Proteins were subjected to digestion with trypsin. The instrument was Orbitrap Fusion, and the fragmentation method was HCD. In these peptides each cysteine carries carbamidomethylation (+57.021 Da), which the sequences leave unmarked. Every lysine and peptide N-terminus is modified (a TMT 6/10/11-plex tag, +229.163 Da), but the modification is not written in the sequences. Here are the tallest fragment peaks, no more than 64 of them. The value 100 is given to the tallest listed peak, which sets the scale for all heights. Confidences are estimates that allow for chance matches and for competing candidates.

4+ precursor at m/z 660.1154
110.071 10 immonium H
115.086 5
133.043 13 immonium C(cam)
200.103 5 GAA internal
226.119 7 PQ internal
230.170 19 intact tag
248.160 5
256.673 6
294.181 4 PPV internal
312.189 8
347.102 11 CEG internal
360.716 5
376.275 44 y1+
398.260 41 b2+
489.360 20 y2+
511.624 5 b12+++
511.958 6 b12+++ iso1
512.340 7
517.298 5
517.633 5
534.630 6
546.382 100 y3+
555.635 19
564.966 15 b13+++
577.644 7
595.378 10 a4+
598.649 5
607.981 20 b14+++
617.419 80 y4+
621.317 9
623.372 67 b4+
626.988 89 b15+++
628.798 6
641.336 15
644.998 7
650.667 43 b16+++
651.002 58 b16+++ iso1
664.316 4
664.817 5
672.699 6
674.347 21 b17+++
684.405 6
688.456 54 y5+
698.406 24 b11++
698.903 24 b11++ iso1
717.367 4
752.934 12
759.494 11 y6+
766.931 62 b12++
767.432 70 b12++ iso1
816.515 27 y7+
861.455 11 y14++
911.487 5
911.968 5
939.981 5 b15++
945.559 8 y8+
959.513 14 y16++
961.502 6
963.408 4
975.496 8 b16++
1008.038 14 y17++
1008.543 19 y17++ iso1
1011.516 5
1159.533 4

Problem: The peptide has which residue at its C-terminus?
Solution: K, that is, lysine.

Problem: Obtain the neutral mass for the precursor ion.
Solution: With 1.00728 as the proton mass, (m/z − 1.00728) × 4 = 2636.432 Da.

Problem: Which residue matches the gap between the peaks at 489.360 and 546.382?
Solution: The gap amounts to 57.022; the matching residue is glycine (G) at residue mass 57.021.

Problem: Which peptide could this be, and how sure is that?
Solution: PAPQPPVPRPEHCEGAAAGLK, 99%

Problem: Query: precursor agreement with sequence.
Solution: Theory gives m/z 660.1138; the error is then +2.4 ppm.

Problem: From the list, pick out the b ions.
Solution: b2, b4, b11, b12, b13, b14, b15, b16 and b17.

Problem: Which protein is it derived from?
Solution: Protein ZNRD2 (ZNRD2, O60232), residues 113 to 133.